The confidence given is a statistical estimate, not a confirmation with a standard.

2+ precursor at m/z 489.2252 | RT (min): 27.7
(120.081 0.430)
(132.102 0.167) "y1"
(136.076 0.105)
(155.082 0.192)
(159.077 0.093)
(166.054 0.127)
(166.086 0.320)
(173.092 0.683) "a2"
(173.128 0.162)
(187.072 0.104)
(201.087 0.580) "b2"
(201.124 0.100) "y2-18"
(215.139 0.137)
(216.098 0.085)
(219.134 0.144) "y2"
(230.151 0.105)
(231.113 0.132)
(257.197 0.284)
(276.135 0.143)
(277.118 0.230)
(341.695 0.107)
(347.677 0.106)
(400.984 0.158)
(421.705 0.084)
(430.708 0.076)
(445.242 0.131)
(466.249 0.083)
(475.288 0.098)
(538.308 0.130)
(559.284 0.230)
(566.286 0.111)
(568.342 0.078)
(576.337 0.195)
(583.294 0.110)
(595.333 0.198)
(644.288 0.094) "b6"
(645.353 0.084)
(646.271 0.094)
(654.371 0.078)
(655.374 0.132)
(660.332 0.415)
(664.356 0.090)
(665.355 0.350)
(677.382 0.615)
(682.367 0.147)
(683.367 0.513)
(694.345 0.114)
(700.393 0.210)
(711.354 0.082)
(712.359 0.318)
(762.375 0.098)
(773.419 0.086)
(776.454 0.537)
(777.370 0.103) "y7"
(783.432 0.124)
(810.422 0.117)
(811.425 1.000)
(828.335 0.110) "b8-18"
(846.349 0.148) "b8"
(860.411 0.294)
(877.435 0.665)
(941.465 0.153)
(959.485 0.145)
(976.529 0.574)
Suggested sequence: AEKDAEDSL
ID confidence: 0.60
Could also be: ASLDEQDSL (confidence 0.30)
Precursor neutral mass: 976.436 Da
Another precursor seems to contribute: VPRGQGSQF (2+), giving 166.086 (y1), 538.308 (b5), 595.333 (b6), 682.367 (b7), 810.422 (b8)

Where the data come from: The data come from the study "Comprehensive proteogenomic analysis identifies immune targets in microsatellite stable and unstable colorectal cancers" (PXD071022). This one is from Homo sapiens. Sample conditions: material: primary tumor tissue (colon); clinical group: colorectal adenocarcinoma; extract: HLA class I peptides (W6/32 immunoprecipitation). No protease step here; the peptides were measured undigested. The instrument in this experiment was Orbitrap Ascend.